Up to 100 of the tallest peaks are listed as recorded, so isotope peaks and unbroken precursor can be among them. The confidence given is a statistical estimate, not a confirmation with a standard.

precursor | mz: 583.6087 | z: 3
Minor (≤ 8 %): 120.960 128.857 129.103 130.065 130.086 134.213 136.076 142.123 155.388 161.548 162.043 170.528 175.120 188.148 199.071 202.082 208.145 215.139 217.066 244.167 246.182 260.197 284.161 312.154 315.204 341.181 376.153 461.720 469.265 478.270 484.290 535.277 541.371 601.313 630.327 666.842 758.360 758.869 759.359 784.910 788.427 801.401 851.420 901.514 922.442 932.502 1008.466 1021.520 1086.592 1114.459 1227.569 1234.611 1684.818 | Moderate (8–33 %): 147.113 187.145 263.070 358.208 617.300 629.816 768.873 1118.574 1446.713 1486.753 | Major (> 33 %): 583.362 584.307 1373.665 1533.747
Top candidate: M[Oxidation]DLN[Deamidated]GDGQIDRQELK (confidence 0.98)
Mods: oxidation on M1 and deamidation on N4; Elemental formula: C70H117N21O29S; Calculated mass: 1747.8047 Da; Intensity explained: 20%; Protein's organism: Trichoplusia ni; Observed mass: 1747.804 Da; Order taken from the database: M1-D2, N4-G5, G7-Q8, D10-E13
Ion assignments: 129.103 [y1-H2O], 130.086 [y1-NH3], 147.113 [y1], 199.071 [b2-CH4SO], 260.197 [y2], 263.070 [b2], 312.154 [b3-CH4SO], 376.153 [b3], 601.313 [y10²⁺], 788.427 [y6], 901.514 [y7], 1086.592 [y9], 1373.665 [y12], 1486.753 [y13]

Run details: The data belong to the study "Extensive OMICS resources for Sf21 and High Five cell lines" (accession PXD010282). The study covers Spodoptera frugiperda and Trichoplusia ni. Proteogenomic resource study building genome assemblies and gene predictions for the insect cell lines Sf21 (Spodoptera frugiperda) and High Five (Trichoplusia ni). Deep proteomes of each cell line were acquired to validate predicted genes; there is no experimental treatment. The sample: strain: High Five; material: cells; extract: tryptic peptides, high pH reversed-phase prefractionated; method: MaxQuant Andromeda peak list, HCD FTMS. The protease here was trypsin. The software merged each recognised isotope cluster into one peak at charge 1.